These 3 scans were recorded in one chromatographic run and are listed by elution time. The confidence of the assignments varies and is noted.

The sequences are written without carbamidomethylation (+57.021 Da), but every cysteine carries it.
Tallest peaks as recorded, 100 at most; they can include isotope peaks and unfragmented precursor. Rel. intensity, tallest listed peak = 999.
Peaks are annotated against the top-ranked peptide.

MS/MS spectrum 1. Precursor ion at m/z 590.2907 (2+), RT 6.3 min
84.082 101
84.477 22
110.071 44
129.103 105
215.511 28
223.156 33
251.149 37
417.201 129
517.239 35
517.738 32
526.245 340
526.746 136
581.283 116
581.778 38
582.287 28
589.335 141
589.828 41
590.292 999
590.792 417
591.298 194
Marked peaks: none
Candidate peptides: not identified
Measured neutral mass: 1178.567 Da

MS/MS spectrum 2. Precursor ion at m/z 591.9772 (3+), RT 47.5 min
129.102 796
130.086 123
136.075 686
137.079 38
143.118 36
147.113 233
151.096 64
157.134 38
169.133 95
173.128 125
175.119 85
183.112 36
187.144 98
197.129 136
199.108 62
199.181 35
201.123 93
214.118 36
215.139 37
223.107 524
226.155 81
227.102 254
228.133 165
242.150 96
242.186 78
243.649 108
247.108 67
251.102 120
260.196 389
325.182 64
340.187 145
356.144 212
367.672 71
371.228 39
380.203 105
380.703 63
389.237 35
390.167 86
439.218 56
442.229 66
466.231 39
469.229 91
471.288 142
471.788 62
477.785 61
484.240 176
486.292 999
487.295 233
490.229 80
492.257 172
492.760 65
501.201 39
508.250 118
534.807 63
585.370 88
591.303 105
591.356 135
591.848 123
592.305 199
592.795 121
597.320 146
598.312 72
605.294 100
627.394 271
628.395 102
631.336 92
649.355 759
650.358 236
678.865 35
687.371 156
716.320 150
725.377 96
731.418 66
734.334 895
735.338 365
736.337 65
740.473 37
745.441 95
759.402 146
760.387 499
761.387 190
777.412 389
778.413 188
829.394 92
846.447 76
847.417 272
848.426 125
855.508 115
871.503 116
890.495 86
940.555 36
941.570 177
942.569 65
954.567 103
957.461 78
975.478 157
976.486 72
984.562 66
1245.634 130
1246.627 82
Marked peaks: none
Candidate peptides: no peptide assigned
Measured neutral mass: 1772.910 Da

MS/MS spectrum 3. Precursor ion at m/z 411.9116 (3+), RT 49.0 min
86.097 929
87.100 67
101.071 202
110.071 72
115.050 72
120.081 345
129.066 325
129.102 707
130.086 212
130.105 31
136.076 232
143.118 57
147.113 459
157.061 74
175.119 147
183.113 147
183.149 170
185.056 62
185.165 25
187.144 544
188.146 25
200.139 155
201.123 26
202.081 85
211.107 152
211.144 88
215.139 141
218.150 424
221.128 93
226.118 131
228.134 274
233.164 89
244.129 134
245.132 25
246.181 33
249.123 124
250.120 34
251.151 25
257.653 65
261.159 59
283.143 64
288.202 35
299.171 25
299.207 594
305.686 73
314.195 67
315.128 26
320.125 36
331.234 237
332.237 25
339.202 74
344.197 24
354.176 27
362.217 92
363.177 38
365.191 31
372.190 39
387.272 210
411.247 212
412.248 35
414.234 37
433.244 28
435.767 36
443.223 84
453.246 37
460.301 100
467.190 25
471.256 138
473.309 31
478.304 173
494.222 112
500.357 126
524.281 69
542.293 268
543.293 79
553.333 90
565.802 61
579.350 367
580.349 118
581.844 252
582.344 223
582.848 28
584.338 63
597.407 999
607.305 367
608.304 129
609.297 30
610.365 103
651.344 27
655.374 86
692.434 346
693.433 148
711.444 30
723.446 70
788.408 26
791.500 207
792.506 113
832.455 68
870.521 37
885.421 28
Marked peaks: none
Candidate peptides: no peptide assigned
Measured neutral mass: 1232.713 Da

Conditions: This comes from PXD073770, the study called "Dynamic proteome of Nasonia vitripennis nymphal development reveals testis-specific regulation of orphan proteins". The sample under study is from Nasonia vitripennis. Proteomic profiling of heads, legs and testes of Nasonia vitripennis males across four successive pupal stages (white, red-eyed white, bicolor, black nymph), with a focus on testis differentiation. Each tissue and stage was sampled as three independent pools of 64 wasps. Proteins were subjected to digestion with trypsin. Instrument: Q Exactive HF.